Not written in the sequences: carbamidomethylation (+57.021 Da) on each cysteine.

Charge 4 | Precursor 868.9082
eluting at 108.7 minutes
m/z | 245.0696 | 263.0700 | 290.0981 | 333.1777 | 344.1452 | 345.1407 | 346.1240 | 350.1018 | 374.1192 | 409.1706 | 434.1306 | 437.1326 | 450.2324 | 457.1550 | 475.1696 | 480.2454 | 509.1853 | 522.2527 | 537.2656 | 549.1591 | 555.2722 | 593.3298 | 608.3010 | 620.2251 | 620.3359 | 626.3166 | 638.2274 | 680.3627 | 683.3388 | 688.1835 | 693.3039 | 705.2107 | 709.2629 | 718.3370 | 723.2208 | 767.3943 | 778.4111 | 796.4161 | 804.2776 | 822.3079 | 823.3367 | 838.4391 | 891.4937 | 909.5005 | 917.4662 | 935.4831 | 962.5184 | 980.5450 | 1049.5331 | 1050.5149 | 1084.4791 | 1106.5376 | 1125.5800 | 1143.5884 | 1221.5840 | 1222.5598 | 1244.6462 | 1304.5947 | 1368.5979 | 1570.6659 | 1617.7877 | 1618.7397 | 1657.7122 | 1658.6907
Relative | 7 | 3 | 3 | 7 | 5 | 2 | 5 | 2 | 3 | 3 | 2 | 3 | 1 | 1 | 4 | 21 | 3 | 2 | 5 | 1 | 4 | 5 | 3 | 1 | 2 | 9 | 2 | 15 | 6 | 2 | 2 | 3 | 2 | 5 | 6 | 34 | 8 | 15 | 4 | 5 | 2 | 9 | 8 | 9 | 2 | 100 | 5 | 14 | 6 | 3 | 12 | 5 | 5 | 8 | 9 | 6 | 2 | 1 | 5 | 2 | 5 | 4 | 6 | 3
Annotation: 333.18 (y3 +DAK), 480.25 (y4 +F), 593.33 (y5 +I), 680.36 (y6 +S), 767.39 (y7 +S), 838.44 (y8 +A), 935.48 (y9 +P), 1049.53 (y10 +N), 1106.54 (y11 +G), 1221.58 (y12 +N[Deamidated]), 1368.60 (y13 +M[Oxidation]), 1570.67 (y15 +SD), 1657.71 (y16 +S), 345.14 (b4), 555.27 (b6 +PL), 626.32 (b7 +A), 683.34 (b8 +G), 796.42 (b9 +I), 909.50 (b10 +L), 980.55 (b11 +A), 1143.59 (b12 +Y), 1244.65 (b13 +T), 1617.79 (b16 +EDE), 917.47 (y9-H2O), 537.27 (b6-H2O), 608.30 (b7-H2O), 778.41 (b9-H2O), 891.49 (b10-H2O), 962.52 (b11-H2O), 1125.58 (b12-H2O), 263.07 (int(DM[Oxidation])), 290.10 (int(SSD)), 344.15 (int(DEV)), 346.12 (int(TED)), 350.10 (int(SDM[Oxidation])), 374.12 (int(EDE)), 437.13 (int(SSDM[Oxidation])), 475.17 (int(TEDE)), 509.19 (int(YTED))
Peptide call: ASEGPLAGILAYTEDEVVSSDM[Oxidation]N[Deamidated]GNPASSIFDAK
Confidence: 95%
Formula: C148H230N36O58S; Precursor error: +4.6 ppm; Organism: Sordaria macrospora; Order not fixed by the main ion series: A1-G4, P5-L6, E14-E16, S20-D21, D32-K34

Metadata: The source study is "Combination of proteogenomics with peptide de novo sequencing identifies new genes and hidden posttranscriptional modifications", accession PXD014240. In terms of species, the sample is from Sordaria macrospora. The sample: strain: R19027 (wild type); genotype: wild type; genome: PRJNA391581; material: mycelium; time: 7 days; medium: BMM liquid medium; method: trypsin digestion, pH 8. Digestion protease: trypsin.